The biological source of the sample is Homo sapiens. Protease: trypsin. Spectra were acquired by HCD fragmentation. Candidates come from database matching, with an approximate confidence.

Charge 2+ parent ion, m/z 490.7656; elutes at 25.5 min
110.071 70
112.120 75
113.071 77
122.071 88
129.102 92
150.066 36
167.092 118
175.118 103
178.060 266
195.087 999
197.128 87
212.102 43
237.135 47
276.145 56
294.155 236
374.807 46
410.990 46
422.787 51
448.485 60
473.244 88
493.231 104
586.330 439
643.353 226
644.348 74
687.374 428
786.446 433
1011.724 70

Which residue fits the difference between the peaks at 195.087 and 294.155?
The spacing of 99.068 matches valine (V), whose residue mass is 99.068.

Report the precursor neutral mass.
In daltons, 979.517, from (m/z − 1.00728) × 2.

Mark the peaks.
m/z 195.087: b2
m/z 586.330: y5
m/z 786.446: y7
m/z 687.374: y6
m/z 294.155: b3
m/z 167.092: a2
m/z 175.118: y1
m/z 110.071: H immonium
m/z 276.145: b3-18
m/z 237.135: internal HV
m/z 212.102: internal PN

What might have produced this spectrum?
GHVTPNLSR (99%)

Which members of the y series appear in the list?
y1, y5, y6 and y7.

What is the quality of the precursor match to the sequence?
theoretical_mz=490.7672; error=-3.3 ppm.

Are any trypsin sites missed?
Count: 0.